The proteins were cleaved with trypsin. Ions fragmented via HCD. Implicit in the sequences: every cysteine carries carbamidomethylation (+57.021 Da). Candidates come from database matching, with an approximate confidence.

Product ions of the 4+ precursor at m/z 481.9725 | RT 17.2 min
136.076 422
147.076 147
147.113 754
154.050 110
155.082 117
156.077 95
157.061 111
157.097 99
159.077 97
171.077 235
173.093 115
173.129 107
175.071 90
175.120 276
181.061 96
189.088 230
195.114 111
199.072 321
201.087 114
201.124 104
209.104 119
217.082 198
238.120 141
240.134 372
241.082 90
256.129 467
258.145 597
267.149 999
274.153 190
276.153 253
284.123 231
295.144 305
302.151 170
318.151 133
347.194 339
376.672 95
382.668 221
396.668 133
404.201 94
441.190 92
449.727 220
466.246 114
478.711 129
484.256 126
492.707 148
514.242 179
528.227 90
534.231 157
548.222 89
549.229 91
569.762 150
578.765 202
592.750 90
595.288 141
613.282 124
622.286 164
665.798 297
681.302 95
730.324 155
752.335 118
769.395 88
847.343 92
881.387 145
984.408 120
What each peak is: 147.076 (SS-CO internal) | 147.113 (y1) | 157.061 (SS-H2O internal) | 173.093 (AE-CO internal) | 175.071 (SS internal) | 189.088 (ES-CO internal) | 199.072 (ES-H2O internal) | 201.087 (AE internal) | 209.104 (HA internal) | 217.082 (ES internal) | 258.145 (y2-H2O) | 267.149 (a2) | 276.153 (y2) | 295.144 (b2) | 347.194 (y3) | 441.190 (b7-NH3++) | 449.727 (y7++) | 466.246 (b3) | 484.256 (y4) | 514.242 (y8++) | 569.762 (y9-H2O++) | 578.765 (y9++) | 595.288 (b4) | 622.286 (y10++) | 665.798 (y11++) | 730.324 (y12++) | 769.395 (y6)
Proposed peptides:
1. FFK[+43.0058]ESSEEEREHAEK, fair
2. [+43.0058]-FFKESSEEEREHAEK, speculative
These differ only in where the modification sits.